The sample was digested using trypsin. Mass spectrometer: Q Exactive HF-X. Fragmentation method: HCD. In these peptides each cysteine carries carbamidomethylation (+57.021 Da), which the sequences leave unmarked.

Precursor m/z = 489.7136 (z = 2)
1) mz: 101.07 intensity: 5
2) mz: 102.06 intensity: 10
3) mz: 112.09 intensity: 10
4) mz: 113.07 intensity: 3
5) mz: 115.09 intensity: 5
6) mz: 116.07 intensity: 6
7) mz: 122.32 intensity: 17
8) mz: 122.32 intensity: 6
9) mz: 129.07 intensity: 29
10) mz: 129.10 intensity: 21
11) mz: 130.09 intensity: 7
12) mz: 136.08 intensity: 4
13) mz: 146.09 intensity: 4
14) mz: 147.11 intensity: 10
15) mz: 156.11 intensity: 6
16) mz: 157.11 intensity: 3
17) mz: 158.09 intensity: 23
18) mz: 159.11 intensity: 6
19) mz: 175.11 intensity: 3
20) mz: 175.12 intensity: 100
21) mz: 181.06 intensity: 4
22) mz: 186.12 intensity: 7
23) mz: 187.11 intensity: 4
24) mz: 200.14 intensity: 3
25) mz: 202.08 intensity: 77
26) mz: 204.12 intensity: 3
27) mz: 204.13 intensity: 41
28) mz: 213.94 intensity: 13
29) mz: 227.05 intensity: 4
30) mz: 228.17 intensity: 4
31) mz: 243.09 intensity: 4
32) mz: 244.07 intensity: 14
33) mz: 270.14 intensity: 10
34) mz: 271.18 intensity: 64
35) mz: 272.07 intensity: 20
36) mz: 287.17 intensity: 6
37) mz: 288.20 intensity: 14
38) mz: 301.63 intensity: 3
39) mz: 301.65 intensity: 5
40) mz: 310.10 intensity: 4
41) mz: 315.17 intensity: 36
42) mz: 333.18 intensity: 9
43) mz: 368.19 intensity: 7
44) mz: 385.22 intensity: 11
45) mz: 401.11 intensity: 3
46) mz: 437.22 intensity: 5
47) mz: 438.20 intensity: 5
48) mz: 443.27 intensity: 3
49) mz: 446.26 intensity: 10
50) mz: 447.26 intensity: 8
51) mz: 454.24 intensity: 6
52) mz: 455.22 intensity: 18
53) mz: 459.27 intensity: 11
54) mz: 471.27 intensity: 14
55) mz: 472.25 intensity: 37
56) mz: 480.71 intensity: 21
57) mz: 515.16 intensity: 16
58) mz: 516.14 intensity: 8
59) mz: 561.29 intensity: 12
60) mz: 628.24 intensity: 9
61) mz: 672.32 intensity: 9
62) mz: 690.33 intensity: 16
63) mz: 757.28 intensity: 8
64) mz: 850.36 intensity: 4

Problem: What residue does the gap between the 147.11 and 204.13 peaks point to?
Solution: Observed difference: 57.02. Matching residue: glycine (G). Residue mass: 57.02.

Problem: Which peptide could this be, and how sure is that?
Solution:
- QCEDLEGK 0.99

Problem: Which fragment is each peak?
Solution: y2 = 204.13 | y3-H2O = 315.17 | y1-H2O = 129.10 | precursor-H2O 2+ = 480.71 | b2-NH3 = 272.07 | y6 = 690.33 | b4-H2O = 515.16 | y5 = 561.29 | y4 = 446.26 | imm(E) = 102.06 | y1 = 147.11 | y3 = 333.18 | y6-H2O = 672.32 | b5-H2O = 628.24 | b4-NH3 = 516.14 | b6-H2O = 757.28 | y2-H2O = 186.12 | y1-NH3 = 130.09 | a1 = 101.07 | y2-NH3 = 187.11 | y7 = 850.36 | b3-NH3 = 401.11

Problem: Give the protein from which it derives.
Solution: Integrin beta-like protein 1 (itgbl1, Q5M9B3), residues 361 to 368; number of other genes with the same peptide: 2.